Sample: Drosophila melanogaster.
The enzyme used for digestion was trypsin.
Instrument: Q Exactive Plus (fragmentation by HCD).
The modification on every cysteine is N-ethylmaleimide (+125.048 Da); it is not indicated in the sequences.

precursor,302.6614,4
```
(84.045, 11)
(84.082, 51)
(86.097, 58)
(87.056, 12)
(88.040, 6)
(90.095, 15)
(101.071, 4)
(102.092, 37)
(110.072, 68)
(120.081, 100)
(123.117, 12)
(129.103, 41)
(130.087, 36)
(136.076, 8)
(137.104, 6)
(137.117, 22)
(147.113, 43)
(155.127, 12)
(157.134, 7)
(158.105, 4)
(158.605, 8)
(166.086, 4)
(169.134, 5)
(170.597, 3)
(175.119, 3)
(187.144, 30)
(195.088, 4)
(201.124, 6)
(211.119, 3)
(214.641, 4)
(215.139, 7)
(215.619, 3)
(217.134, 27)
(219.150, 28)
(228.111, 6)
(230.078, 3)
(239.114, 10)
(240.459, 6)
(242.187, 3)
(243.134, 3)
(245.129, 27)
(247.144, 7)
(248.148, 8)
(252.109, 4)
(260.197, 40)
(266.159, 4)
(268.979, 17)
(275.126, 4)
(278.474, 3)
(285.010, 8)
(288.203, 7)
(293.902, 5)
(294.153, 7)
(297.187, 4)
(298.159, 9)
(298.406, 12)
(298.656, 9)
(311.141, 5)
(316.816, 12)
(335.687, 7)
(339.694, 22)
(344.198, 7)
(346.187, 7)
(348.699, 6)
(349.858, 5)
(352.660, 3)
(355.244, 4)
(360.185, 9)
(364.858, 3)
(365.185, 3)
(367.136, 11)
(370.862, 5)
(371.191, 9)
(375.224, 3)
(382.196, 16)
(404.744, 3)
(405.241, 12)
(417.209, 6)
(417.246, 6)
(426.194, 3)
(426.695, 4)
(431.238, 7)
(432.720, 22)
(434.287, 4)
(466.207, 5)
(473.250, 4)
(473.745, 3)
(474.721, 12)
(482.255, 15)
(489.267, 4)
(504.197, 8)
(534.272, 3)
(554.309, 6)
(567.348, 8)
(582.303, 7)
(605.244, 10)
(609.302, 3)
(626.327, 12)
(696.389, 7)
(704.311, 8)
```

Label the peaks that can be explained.
147.113 y1 +K, 260.197 y2 +L, 375.224 y3 +D, 489.267 y4 +N, 626.327 y5 +H, 382.196 y6 2+ +H, 432.720 y7 2+ +T, 482.255 y8 2+ +V, 370.862 y9 3+ +F, 245.129 b2 +PF, 344.198 b3 +V, 582.303 b5 +TH, 360.185 b6 2+ +H, 240.459 b6 3+, 417.209 b7 2+ +N, 278.474 b7 3+, 474.721 b8 2+ +D, 316.816 b8 3+, 129.103 y1-H2O, 130.087 y1-NH3, 242.187 y2-H2O, 609.302 y5-NH3, 473.250 y8-H2O 2+, 473.745 y8-NH3 2+, 466.207 b8-NH3 2+, 217.134 a2, 554.309 a5, 298.159 prec-H2O 4+, 298.406 prec-NH3 4+, 201.124 internal VT, 211.119 internal TH-CO, 219.150 internal FV-CO, 230.078 internal ND, 239.114 internal TH, 247.144 internal FV, 252.109 internal HN, 275.126 internal HH, 367.136 internal HND, 504.197 internal HHND, 84.082 Imm-K-NH3, 86.097 Imm-L/I, 87.056 Imm-N, 88.040 Imm-D, 110.072 Imm-H, 120.081 Imm-F, 298.656 prec-NH3 4+ M+1

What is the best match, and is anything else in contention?
PFVTHHNDLK
Probability correct: 99%

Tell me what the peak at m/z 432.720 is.
The m/z 432.720 peak is y7 2+, meaning the last 7 residues (THHNDLK), charge 2+.